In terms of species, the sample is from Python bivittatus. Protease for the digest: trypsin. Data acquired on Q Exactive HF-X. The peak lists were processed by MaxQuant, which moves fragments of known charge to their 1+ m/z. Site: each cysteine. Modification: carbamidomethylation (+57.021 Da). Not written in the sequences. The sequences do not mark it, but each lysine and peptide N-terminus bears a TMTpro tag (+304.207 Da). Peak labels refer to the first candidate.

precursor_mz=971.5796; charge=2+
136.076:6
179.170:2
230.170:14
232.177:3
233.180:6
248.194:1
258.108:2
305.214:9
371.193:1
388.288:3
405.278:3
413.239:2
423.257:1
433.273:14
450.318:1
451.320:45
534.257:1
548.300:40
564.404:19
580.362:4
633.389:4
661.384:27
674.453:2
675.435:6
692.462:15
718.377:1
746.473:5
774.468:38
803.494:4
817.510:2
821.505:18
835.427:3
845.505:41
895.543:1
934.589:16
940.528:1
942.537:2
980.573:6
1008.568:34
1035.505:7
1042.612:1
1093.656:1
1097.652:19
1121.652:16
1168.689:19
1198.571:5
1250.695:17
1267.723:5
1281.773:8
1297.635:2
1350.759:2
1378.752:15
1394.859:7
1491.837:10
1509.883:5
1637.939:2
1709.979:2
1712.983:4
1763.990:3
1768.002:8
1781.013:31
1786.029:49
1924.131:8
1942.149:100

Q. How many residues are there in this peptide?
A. 11 residues.

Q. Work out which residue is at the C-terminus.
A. K, lysine.

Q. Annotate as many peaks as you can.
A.
136.08 Imm-Y
258.11 int. EQ
305.21 tag ion
371.19 int. LEQ
405.28 a_1
413.24 int. DLLA
433.27 b_1
451.32 y_1
534.26 int. YLEQ
548.30 b_2
564.40 y_2
633.39 a_3
661.38 b_3
674.45 y_3-H2O
675.44 y_3-NH3
692.46 y_3
746.47 a_4
774.47 b_4
803.49 y_4-H2O
817.51 a_5
821.51 y_4
845.51 b_5
934.59 y_5
980.57 a_6
1008.57 b_6
1093.66 a_7
1097.65 y_6
1121.65 b_7
1168.69 y_7
1250.70 b_8
1281.77 y_8
1350.76 a_9
1378.75 b_9
1394.86 y_9
1491.84 b_10
1509.88 y_10
1942.15 precursor

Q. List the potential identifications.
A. QDLLAYLEQIK
Probability: 0.99

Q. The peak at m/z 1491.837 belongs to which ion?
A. m/z 1491.837 is assigned as b_10, that is, the first 10 residues (QDLLAYLEQI), charge 1+.

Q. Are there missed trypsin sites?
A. Zero.

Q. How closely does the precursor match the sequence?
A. That is an error of +0.7 ppm, since the calculated m/z is 971.5789.